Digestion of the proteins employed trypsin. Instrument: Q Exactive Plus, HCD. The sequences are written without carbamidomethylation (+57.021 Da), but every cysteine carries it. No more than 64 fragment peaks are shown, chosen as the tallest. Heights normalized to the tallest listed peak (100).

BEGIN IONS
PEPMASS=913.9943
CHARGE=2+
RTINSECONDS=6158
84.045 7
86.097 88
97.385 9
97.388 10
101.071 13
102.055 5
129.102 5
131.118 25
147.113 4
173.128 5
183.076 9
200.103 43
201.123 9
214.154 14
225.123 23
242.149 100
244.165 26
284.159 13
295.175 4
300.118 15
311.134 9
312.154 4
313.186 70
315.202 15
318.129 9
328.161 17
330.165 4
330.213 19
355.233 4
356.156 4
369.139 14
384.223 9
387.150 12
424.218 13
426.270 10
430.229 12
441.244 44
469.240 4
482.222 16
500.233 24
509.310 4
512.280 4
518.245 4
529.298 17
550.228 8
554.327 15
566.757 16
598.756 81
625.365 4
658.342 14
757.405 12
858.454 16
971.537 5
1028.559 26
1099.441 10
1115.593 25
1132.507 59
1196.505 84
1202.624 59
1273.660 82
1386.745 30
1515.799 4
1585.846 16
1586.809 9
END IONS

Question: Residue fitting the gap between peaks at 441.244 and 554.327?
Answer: They sit 113.083 apart, and that matches leucine or isoleucine (L/I) (residue mass 113.084).

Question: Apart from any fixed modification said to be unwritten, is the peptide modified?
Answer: None to report.

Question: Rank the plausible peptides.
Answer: LQAQIASSGLTVEVDAPK (very high)

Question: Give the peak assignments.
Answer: 147.113: y(1), 244.165: y(2), 315.202: y(3), 430.229: y(4), 529.298: y(5), 658.342: y(6), 757.405: y(7), 858.454: y(8), 971.537: y(9), 1028.559: y(10), 1115.593: y(11), 1202.624: y(12), 1273.660: y(13), 1386.745: y(14), 1585.846: y(16), 242.149: b(2), 313.186: b(3), 441.244: b(4), 554.327: b(5), 625.365: b(6), 129.102: y(1)-H2O, 225.123: b(2)-NH3, 295.175: b(3)-H2O, 424.218: b(4)-NH3, 214.154: a(2), 173.128: int(TV-CO), 200.103: int(QA), 201.123: int(TV), 312.154: int(TVE-H2O), 328.161: int(QAQ), 330.165: int(TVE), 384.223: int(AQIA), 84.045: imm(E-H2O), 86.097: imm(L/I), 101.071: imm(Q), 102.055: imm(E)

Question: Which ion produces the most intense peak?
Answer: The signal at m/z 242.149 is annotated b(2): the first 2 residues (LQ), charge 1+.

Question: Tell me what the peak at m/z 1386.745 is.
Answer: Peak m/z 1386.745 -> y(14): the last 14 residues (IASSGLTVEVDAPK), charge 1+.

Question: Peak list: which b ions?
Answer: b2, b3, b4, b5 and b6.